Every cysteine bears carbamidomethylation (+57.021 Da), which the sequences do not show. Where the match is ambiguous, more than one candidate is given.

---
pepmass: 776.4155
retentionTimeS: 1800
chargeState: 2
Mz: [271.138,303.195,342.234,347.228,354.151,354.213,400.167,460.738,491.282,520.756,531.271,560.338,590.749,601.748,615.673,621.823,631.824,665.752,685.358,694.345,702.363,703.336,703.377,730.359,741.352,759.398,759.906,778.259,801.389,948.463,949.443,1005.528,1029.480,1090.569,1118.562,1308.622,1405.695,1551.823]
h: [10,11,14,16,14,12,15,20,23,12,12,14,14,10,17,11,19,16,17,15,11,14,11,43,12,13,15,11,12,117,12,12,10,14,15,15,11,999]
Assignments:
347.228 y(3)
400.167 b(3)-NH3
491.282 y(5)
531.271 b(9)(2+)
694.345 b(13)-H2O(2+)
702.363 a(6)
730.359 b(6)
801.389 b(7)
948.463 b(8)
1005.528 y(10)-NH3
1090.569 a(10)
1118.562 b(10)
1405.695 b(13)
1551.823 precursor
Interpretation: MREIAEAFLGSTVK
Confidence in the match: 0.99
Also possible: nothing close
Precursor mass error: +2.4 ppm
Backbone bonds with an ion: 7 of 13
Precursor neutral mass: 1550.816 Da
Residues whose order the peaks leave open: M1-E6, T12-V13

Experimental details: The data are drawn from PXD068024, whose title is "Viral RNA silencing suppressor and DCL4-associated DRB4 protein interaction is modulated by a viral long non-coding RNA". The sample under study is from Nicotiana benthamiana. Conditions of this sample: material: leaf; treatment: TurboID-EYFP-p14 (bait); extract: streptavidin enrichment of biotinylated proteins; dose: 200 µM biotin; time: 40 h post-infiltration plus 6 h biotin; method: timsTOF Pro 2, DDA. Proteins were cut into peptides with trypsin.